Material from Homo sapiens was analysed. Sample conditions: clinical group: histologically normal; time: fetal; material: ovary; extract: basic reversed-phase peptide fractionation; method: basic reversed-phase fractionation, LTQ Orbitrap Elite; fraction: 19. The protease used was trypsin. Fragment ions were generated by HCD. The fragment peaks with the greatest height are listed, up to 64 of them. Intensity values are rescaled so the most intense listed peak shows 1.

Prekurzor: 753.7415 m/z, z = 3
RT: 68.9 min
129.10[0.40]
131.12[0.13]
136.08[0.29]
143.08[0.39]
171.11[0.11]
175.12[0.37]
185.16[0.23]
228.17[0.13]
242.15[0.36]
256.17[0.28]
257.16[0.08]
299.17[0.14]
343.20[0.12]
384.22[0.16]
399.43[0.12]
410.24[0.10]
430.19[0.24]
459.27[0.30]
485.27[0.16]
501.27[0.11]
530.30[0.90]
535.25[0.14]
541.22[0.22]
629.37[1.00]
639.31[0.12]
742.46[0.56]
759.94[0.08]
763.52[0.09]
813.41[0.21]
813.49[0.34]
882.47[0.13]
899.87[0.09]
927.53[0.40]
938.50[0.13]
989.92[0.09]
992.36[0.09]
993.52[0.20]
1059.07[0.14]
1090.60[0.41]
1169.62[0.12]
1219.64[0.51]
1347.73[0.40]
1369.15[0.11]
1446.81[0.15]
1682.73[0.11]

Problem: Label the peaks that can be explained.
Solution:
ion	m/z
y1 +R	175.12
y4 +QGV	459.27
y5 +A	530.30
y6 +V	629.37
y7 +L	742.46
y8 +A	813.49
y9 +N	927.53
y10 +Y	1090.60
y11 +E	1219.64
y12 +K	1347.73
y13 +V	1446.81
y17 2+	938.50
y19 2+ +LQ	1059.07
b1 +(carb)-V	143.08
b2 +L	256.17
b3 +Q	384.22
b4 +T	485.27
b7 +EQA	813.41
b10 +VKE	1169.62
b18 2+	993.52
y2-NH3	257.16
a2	228.17
internal-AV	171.11
internal-LQ	242.15
internal-QAV	299.17
internal-LQT	343.20
internal-TEQA	430.19
internal-KEYN	535.25
immonium Y	136.08

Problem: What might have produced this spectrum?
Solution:
1) (carb)-VLQTEQAVKEYNALVAQGVR: near certain, 99%

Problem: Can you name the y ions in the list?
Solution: y1, y4, y5, y6, y7, y8, y9, y10, y11, y12, y13, y17 and y19.

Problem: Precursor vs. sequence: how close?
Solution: Since the calculated m/z is 753.7412, the error works out to +0.3 ppm.

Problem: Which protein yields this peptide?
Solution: Mth938 domain-containing protein (AAMDC, Q9H7C9), residues 94 to 113.

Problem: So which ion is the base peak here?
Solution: m/z: 629.37 | Ion: y6 | Description: the last 6 residues (VAQGVR), charge 1+